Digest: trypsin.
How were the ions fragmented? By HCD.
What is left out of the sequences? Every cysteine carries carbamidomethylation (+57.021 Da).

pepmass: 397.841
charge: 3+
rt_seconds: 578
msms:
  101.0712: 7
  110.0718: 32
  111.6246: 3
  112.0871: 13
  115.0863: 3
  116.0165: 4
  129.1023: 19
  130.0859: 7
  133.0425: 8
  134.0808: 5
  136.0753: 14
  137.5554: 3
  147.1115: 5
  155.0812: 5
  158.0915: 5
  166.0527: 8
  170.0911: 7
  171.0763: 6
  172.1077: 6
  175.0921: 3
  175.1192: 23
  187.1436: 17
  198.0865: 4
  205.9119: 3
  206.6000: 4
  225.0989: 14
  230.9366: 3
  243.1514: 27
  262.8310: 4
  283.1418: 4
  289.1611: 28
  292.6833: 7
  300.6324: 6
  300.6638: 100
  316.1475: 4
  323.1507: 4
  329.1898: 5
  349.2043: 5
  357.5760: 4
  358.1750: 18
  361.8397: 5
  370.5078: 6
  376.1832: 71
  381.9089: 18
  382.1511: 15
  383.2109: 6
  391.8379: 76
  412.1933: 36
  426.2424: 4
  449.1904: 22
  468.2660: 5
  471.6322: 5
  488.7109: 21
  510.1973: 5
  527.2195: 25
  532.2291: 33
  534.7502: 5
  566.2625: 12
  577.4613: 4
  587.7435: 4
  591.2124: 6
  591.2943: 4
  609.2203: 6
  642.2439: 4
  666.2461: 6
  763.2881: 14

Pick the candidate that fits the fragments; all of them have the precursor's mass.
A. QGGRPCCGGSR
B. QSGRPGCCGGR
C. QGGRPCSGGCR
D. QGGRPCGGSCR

QSGRPGCCGGR, listed as B.

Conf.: near certain
Assignments:
101.0712,a1
112.0871,imm(R-NH3)
133.0425,imm(C(cam))
158.0915,y1-NH3
175.1192,y1
198.0865,b2-H2O
206.6000,b4-NH3^2+
225.0989,y4^2+
283.1418,b6-H2O^2+
289.1611,y3
382.1511,y7^2+
391.8379,p-H2O^3+
412.1933,b4-NH3
449.1904,y4
488.7109,y9^2+
532.2291,y10^2+
566.2625,b6-NH3
609.2203,y5
666.2461,y6
763.2881,y7